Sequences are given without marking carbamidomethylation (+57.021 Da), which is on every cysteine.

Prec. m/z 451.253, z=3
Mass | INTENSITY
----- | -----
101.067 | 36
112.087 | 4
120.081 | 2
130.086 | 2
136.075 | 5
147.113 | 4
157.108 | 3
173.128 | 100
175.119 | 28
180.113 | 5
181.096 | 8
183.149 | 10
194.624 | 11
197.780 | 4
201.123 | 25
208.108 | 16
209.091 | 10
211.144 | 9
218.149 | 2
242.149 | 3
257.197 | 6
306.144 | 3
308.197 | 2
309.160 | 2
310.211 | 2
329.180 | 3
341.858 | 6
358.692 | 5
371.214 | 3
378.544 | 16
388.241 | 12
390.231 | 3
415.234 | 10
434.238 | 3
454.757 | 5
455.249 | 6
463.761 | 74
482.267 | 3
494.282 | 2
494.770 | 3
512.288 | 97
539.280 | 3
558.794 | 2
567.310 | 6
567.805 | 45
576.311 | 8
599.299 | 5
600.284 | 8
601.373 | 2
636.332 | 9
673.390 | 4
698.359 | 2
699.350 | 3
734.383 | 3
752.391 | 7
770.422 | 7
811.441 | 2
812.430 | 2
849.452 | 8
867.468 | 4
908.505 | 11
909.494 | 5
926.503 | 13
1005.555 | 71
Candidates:
1) SLQPPLVNDGRR (prob. 99%)
Formula: C57H98N20O18
Calculated monoisotopic mass: 1350.7368 Da
Explained intensity: 76%
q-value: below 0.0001
Protein: Thiol-specific monooxygenase (SMACR_02604, A0A8S9A3D5)
Position in protein: 337-348
Order not shown by the fragments: S1-L2, N8-D9, G10-R11
Matched peaks: 175.119 = y_1; 388.241 = y_3; 194.624 = y_3^2+; 309.160 = y_5^2+; 358.692 = y_6^2+; 415.234 = y_7^2+; 463.761 = y_8^2+; 512.288 = y_9^2+; 341.858 = y_9^3+; 576.311 = y_10^2+; 201.123 = b_2; 329.180 = b_3; 157.108 = y_1-18; 371.214 = y_3-17; 599.299 = y_5-18; 600.284 = y_5-17; 698.359 = y_6-18; 699.350 = y_6-17; 812.430 = y_7-17; 908.505 = y_8-18; 909.494 = y_8-17; 454.757 = y_8-18^2+; 455.249 = y_8-17^2+; 1005.555 = y_9-18; 567.310 = y_10-18^2+; 567.805 = y_10-17^2+; 173.128 = a_2; 183.149 = int(PL-28); 211.144 = int(PL); 242.149 = int(LQ); 308.197 = int(PPL); 310.211 = int(PLV); 539.280 = int(PLVND); 636.332 = int(PPLVND); 112.087 = imm R-17

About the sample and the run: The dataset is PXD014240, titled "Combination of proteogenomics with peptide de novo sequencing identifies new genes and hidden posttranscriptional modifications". The origin of the sample is Sordaria macrospora. Digestion of the proteins employed trypsin.